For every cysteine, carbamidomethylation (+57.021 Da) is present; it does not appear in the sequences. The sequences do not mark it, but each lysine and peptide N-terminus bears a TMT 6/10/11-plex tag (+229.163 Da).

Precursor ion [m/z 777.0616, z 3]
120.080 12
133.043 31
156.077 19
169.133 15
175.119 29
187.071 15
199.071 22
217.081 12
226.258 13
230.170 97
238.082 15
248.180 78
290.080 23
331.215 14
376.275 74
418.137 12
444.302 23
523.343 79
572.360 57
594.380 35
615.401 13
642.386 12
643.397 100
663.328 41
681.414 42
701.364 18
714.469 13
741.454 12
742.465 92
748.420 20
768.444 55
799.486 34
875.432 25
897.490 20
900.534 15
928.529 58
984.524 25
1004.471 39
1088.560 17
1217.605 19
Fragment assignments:
ion	m/z
y1	376.275
y2	523.343
y3	594.380
y4	681.414
y5	768.444
y6	897.490
y7	984.524
b1	331.215
b2	444.302
b3	572.360
b4	643.397
b5	742.465
b6	799.486
b7	928.529
b8	1088.560
b9	1217.605
a4	615.401
a5	714.469
a7	900.534
GE internal	187.071
SE-18 internal	199.071
SE internal	217.081
EC internal	290.080
CEQ internal	418.137
imm(F)	120.080
imm(C(cam))	133.043
whole tag	230.170
Candidates:
1) TIQAVGECEQSESSAFK - 99%
Molecular formula: C93[13C]8H163N23[15N]2O35S
Calculated monoisotopic mass: 2328.1673 Da
Intensity explained: 75%
Bond coverage: 16 of 16
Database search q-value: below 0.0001
Source protein: Coiled-coil domain-containing protein 77 (CCDC77, Q9BR77)
Location: 177-193
Species: Homo sapiens
Observed mass: 2328.163 Da
Order taken from the database: none

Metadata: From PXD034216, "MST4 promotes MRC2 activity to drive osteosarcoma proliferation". Sample species: Homo sapiens. Digested with trypsin. For these measurements the instrument was Orbitrap Fusion and fragmentation was done by HCD.